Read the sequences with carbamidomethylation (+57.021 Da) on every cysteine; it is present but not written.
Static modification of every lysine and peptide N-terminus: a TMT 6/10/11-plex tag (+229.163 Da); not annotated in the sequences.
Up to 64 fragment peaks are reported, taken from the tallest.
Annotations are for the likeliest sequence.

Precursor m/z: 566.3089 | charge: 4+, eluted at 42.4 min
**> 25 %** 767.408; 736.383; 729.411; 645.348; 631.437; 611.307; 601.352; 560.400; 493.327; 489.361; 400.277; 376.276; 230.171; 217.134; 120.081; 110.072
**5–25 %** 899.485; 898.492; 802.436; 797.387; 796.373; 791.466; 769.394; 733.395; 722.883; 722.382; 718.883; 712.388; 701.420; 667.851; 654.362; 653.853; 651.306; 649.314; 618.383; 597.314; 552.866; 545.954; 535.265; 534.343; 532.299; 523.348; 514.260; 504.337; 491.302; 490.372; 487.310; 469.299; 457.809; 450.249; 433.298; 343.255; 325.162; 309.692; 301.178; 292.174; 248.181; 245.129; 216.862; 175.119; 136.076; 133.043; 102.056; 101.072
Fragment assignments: 101.07 = imm(Q), 110.07 = imm(H), 120.08 = imm(F), 133.04 = imm(C(cam)), 217.13 = internal PF-CO, 230.17 = intact tag, 245.13 = internal PF, 376.28 = y1, 400.28 = b2, 469.30 = b3-H2O, 487.31 = b3, 489.36 = y2, 560.40 = y3, 601.35 = b4, 631.44 = y4, 645.35 = y9²⁺, 701.42 = a5, 712.39 = b5-NH3, 718.88 = y10²⁺, 729.41 = b5, 736.38 = b11²⁺, 767.41 = y11²⁺, 791.47 = y5
Peptide: GISNQPFPELHCAALK and a sodium ion in place of a proton (+21.982 Da), position not fixed by the fragments [probable]

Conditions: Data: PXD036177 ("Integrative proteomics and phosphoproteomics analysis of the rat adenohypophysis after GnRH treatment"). The biological source of the sample is Rattus norvegicus. Recorded for this sample: material: adenohypophysis; multiplexed conditions: negative control and GnRH (gonadorelin) treated. Digestion was done with trypsin. How were the spectra acquired? On Q Exactive HF, using HCD.